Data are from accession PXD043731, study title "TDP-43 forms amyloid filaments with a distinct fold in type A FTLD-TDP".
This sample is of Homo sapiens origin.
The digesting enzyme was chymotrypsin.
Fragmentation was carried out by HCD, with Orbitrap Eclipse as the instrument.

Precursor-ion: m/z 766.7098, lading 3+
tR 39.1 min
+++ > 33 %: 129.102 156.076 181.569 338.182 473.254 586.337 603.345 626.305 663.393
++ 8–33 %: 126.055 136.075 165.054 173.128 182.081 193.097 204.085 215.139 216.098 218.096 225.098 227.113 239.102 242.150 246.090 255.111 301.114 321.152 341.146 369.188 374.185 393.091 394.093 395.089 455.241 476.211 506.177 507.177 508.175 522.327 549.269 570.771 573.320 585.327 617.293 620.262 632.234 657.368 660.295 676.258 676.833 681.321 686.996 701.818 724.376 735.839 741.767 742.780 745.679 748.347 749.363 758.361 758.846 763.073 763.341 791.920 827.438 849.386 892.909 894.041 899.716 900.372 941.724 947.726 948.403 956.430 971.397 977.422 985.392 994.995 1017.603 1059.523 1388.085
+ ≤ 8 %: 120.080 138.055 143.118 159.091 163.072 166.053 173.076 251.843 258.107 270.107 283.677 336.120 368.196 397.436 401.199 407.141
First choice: LRAPPGAPEKQPAPGDAYGDAGY (prob. 0.90)
Monoisotopic mass: 2297.1077 Da
Intensity explained: 14%
Measured neutral mass: 2297.108 Da
Residues whose order the peaks leave open: L1-A7, P8-Q11, P12-A13, P14-D16, Y18-D20
Peaks accounted for: imm Y at 136.075, y1 at 182.081, y2 at 239.102, b11++ at 573.320, b13++ at 657.368, b7 at 663.393, b16++ at 791.920, b17++ at 827.438, y10 at 985.392, b20++ at 994.995